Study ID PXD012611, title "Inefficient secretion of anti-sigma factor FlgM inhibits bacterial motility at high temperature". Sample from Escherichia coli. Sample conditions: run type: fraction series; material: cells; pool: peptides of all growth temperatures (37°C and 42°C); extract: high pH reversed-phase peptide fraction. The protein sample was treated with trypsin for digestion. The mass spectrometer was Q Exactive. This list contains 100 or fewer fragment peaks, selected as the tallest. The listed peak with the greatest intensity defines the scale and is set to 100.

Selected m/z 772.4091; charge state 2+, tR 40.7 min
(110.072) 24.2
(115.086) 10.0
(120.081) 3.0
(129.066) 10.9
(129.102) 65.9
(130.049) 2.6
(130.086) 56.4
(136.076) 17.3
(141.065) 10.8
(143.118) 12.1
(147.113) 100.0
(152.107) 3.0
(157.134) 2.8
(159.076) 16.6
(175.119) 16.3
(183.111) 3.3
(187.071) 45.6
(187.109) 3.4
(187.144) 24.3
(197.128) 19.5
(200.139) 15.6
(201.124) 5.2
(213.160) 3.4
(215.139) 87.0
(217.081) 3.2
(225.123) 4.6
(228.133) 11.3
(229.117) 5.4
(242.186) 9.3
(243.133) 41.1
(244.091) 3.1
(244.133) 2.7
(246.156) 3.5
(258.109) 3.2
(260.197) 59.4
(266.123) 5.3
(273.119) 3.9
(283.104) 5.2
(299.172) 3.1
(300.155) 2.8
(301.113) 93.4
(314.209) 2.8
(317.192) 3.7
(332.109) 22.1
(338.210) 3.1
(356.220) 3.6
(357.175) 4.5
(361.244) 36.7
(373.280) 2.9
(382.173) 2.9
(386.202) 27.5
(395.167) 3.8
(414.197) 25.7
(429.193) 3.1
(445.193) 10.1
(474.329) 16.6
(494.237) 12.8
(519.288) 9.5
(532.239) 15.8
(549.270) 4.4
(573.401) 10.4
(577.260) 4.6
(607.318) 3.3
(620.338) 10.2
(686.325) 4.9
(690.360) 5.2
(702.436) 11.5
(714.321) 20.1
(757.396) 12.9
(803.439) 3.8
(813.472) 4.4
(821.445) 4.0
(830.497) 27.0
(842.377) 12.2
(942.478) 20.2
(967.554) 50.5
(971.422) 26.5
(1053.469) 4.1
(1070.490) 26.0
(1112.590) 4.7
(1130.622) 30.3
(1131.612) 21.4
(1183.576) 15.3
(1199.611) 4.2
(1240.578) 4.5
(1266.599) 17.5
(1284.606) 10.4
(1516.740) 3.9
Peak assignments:
147.11  y1 +K
260.20  y2 +L
361.24  y3 +T
474.33  y4 +L
573.40  y5 +V
702.44  y6 +E
830.50  y7 +Q
967.55  y8 +H
1130.62  y9 +Y
187.07  b2 +GE
301.11  b3 +N
414.20  b4 +L
577.26  b5 +Y
714.32  b6 +H
842.38  b7 +Q
971.42  b8 +E
1070.49  b9 +V
1183.58  b10 +L
1284.61  b11 +T
129.10  y1-H2O
130.09  y1-NH3
242.19  y2-H2O
813.47  y7-NH3
283.10  b3-H2O
1053.47  b9-NH3
1266.60  b11-H2O
159.08  a2
273.12  a3
386.20  a4
549.27  a5
686.33  a6
187.14  internal LT-CO
197.13  internal LT-H2O
200.14  internal NL-CO
201.12  internal EV-CO
213.16  internal VL
215.14  internal LT
228.13  internal NL
229.12  internal EV
244.09  internal EN
258.11  internal QE
266.12  internal HQ
314.21  internal VLT
357.18  internal ENL
395.17  internal HQE
494.24  internal HQEV
110.07  immonium H
136.08  immonium Y
Top hit: GENLYHQEVLTLK, 99%
Mods: none
Error: -0.4 ppm
Share of listed intensity explained: 78%
Backbone bonds with an ion: 11 of 12
Organism: Escherichia coli
Residues the ladder does not order: G1-E2